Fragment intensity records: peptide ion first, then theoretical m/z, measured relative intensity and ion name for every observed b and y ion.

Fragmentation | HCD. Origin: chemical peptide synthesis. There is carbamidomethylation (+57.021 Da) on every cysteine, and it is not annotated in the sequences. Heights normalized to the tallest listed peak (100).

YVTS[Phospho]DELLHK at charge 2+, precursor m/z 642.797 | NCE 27
-----
147.113[20] y1
263.139[100] b2
284.172[39] y2
364.187[11] b3
397.256[18] y3
461.208[3] y7(2+)
510.340[12] y4
511.731[23] y8(2+)
561.266[22] y9(2+)
569.744[5] b9(2+)
639.382[15] y5
754.409[11] y6
921.408[27] y7
1022.455[83] y8
1121.524[7] y9
1138.482[6] b9
-----

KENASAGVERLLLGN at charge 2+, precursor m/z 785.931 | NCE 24
-----
133.061[4] y1
190.082[5] y2
258.145[5] b2
303.166[9] y3
372.188[4] b3
416.250[5] y4
443.225[10] b4
530.257[8] b5
578.309[3] b11(2+)
601.294[13] b6
634.852[45] b12(2+)
657.362[2] y13(2+)
658.315[3] b7
685.436[6] y6
691.394[100] b13(2+)
719.904[40] b14(2+)
721.884[4] y14(2+)
757.384[10] b8
814.478[11] y7
886.427[5] b9
913.547[5] y8
970.568[19] y9
1041.605[11] y10
1128.637[16] y11
1155.612[3] b11
1199.674[7] y12
1268.696[5] b12
1313.717[9] y13
1442.760[3] y14
-----

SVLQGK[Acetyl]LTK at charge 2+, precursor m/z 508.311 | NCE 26
-----
147.113[4] y1
187.108[58] b2
248.160[7] y2
300.192[14] b3
358.719[5] y6(2+)
361.245[5] y3
415.261[71] y7(2+)
428.250[3] b4
464.795[2] y8(2+)
531.350[4] y4
588.372[66] y5
716.430[58] y6
829.514[100] y7
-----

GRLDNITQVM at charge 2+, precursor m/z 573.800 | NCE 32
-----
150.058[33] y1
249.127[24] y2
335.188[4] b6(2+)
385.711[9] b7(2+)
442.241[9] b4
449.741[4] b8(2+)
499.275[3] b9(2+)
556.284[37] b5
669.368[45] b6
770.416[24] b7
898.474[100] b8
997.543[13] b9
-----

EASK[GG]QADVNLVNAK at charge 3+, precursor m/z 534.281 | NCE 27
-----
147.113[7] y1
201.087[5] b2
218.150[9] y2
272.676[3] y5(2+)
329.698[3] y6(2+)
332.193[27] y3
379.232[3] y7(2+)
431.261[56] y4
544.345[47] y5
657.362[4] y11(2+)
658.388[100] y6
700.878[13] y12(2+)
729.353[3] b6
757.457[30] y7
844.380[13] b7
872.484[27] y8
943.521[18] y9
1071.579[6] y10
-----

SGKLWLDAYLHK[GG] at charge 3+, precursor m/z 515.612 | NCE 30
-----
137.081[2] b3(2+)
145.061[7] b2
261.156[36] y1
273.156[19] b3
286.663[15] b5(2+)
337.685[9] y4(2+)
343.205[10] b6(2+)
373.203[8] y5(2+)
386.240[41] b4
398.215[42] y2
400.719[35] b7(2+)
430.717[5] y6(2+)
436.237[7] b8(2+)
487.259[3] y7(2+)
511.299[33] y3
572.319[100] b5
574.311[3] b10(2+)
580.298[4] y8(2+)
642.840[8] b11(2+)
674.362[39] y4
685.403[27] b6
700.888[8] y10(2+)
729.399[5] y11(2+)
745.399[37] y5
800.430[35] b7
860.426[56] y6
871.467[21] b8
973.510[11] y7
1034.531[5] b9
1147.615[4] b10
1284.674[2] b11
-----

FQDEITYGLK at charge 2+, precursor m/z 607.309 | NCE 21
-----
147.113[3] y1
276.134[66] b2
317.218[6] y3
391.161[9] b3
480.282[3] y4
520.204[6] b4
533.774[16] y9(2+)
581.329[12] y5
694.413[9] y6
823.456[12] y7
938.483[100] y8
1066.542[3] y9
-----

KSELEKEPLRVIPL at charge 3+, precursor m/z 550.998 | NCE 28
-----
132.102[1] y1
229.155[85] y2
342.239[2] y3
345.177[1] b3
404.276[12] y7(2+)
422.724[15] b7(2+)
458.261[1] b4
471.251[1] b8(2+)
587.304[6] b5
605.843[3] b10(2+)
655.377[14] b11(2+)
710.492[1] y6
711.919[100] b12(2+)
715.398[7] b6
718.430[2] y12(2+)
761.946[11] y13(2+)
807.545[27] y7
844.441[4] b7
936.588[3] y8
-----

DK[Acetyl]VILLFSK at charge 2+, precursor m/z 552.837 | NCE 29
-----
147.113[5] y1
234.145[16] y2
286.140[97] b2
381.213[24] y3
385.208[37] b3
494.297[21] y4
495.323[5] y8(2+)
498.292[11] b4
607.381[33] y5
611.376[2] b5
720.465[83] y6
724.460[4] b6
819.534[100] y7
-----